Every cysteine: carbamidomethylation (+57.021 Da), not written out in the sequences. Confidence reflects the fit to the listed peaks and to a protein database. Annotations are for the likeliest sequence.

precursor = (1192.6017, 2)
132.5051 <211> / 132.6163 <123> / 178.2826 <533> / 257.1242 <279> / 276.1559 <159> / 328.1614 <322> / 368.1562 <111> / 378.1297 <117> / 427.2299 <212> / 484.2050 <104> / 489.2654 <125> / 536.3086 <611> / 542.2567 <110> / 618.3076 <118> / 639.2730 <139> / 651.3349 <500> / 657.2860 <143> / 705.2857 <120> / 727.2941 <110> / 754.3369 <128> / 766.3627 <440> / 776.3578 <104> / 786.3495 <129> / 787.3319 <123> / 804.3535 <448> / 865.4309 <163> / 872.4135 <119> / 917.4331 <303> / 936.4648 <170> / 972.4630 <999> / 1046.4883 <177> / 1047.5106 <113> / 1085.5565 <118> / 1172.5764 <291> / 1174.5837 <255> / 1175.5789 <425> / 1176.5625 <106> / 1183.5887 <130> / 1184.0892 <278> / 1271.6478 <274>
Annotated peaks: {"489.2654": "y4", "618.3076": "y5 +E", "972.4630": "y8 +PQE", "1085.5565": "y9 +L", "1172.5764": "y10 +S", "1271.6478": "y11 +V", "257.1242": "b2 +QQ", "872.4135": "b7", "368.1562": "b3-NH3", "754.3369": "b6-NH3", "1183.5887": "precursor-H2O²⁺", "1184.0892": "precursor-NH3²⁺", "484.2050": "internal-PQEE", "727.2941": "internal-PQEENE"}
Sequence: QQQEKETQIVSLPQEENEVK, probability 90%
Mods: none
Chemical formula: C100H166N28O39
Calculated mass: 2383.1867 Da
Mass error: +0.9 ppm
Bond coverage: 8 of 19
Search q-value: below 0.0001
Observed mass: 2383.189 Da

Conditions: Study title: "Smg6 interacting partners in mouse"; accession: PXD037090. Sampled organism(s): Mus musculus. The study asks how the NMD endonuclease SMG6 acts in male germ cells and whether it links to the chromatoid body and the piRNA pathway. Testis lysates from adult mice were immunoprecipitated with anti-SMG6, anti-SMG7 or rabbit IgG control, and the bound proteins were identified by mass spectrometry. Cleavage enzyme: trypsin. The fragmentation method was HCD, and the measurements were made on LTQ Orbitrap Elite.